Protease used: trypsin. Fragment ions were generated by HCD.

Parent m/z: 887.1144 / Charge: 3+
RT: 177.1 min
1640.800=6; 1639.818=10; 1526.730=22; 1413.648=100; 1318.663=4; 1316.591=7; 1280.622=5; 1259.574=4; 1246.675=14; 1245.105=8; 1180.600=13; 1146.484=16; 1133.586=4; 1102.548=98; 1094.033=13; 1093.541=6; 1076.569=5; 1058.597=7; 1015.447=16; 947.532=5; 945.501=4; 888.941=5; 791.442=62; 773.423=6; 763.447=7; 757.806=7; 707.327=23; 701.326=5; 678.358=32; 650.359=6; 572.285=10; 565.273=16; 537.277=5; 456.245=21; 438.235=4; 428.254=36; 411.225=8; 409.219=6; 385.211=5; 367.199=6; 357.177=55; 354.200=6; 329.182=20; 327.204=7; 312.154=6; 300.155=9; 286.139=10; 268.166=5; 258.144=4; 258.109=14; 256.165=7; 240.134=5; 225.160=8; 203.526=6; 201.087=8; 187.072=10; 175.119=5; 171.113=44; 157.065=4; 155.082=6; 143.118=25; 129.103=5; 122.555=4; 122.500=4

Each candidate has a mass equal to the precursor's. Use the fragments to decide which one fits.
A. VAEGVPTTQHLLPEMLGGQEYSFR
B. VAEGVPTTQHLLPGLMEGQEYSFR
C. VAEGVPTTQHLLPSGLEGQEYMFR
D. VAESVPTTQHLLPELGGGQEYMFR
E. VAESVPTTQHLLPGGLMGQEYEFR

B
The number of matched b and y ions is 20 for A, 23 for B, 17 for C, 6 for D and 6 for E.

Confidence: almost certain, 99%
Peak annotations: 143.118 is a2 | 155.082 is internal-PG | 171.113 is b2 | 175.119 is y1 | 187.072 is internal-EG | 201.087 is internal-AE | 258.109 is internal-QE | 268.166 is internal-LPG | 286.139 is internal-EGV | 300.155 is b3 | 329.182 is a4 | 357.177 is b4 | 409.219 is y3 | 428.254 is a5 | 438.235 is b5-H2O | 456.245 is b5 | 565.273 is internal-PTTQH | 572.285 is y4 | 678.358 is internal-PTTQHL | 701.326 is y5 | 707.327 is y12 2+ | 888.941 is y15 2+ | 1015.447 is y8 | 1093.541 is y19-H2O 2+ | 1094.033 is y19-NH3 2+ | 1102.548 is y19 2+ | 1133.586 is b11 | 1146.484 is y9 | 1180.600 is y21 2+ | 1245.105 is y22 2+ | 1246.675 is b12 | 1259.574 is y10 | 1280.622 is y23 2+ | 1316.591 is y11 | 1413.648 is y12 | 1526.730 is y13 | 1639.818 is y14